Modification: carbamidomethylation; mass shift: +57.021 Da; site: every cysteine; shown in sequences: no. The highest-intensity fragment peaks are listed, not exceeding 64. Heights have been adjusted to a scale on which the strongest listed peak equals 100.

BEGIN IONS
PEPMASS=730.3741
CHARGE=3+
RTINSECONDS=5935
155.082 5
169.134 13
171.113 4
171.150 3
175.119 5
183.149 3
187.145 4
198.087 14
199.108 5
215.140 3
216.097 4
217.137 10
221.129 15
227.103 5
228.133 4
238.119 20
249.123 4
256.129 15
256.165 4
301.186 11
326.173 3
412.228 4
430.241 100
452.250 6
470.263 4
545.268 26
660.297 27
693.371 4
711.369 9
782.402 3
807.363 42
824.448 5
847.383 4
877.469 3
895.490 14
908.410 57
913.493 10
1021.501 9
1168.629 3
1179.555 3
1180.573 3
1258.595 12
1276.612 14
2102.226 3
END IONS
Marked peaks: 175.12 is y1 +R | 430.24 is y4 +PTG | 545.27 is y5 +D | 660.30 is y6 +D | 807.36 is y7 +F | 908.41 is y8 +T | 1021.50 is y9 +L | 1179.56 is y11 +GT | 1276.61 is y12 +P | 216.10 is b3 +GTG | 913.49 is b10 | 1168.63 is b13 +PGT | 412.23 is y4-H2O | 1258.60 is y12-H2O | 198.09 is b3-H2O | 711.37 is b8-H2O | 824.45 is b9-H2O | 895.49 is b10-H2O | 155.08 is internal PG | 171.11 is internal GL | 187.15 is internal TI-CO | 199.11 is internal PT | 215.14 is internal TI | 221.13 is internal TF-CO | 238.12 is internal PGT-H2O | 249.12 is internal TF | 256.13 is internal PGT | 470.26 is internal PGTLT
Peptide: GTGLEGTILAPGTLTFDDPTGR (confidence 90%)
Elemental formula: C95H153N25O34
Monoisotopic mass: 2188.1012 Da
Error: -0.3 ppm
Share of listed intensity explained: 84%
Order not shown by the fragments: G1-G3, L4-A10, G12-T13, P19-G21

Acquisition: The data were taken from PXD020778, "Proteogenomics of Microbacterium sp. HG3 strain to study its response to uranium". Source species: Microbacterium sp. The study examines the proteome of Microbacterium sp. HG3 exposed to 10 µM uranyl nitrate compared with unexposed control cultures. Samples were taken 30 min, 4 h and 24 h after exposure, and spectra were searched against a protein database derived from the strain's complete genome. Protease: trypsin. Instrument | Q Exactive HF.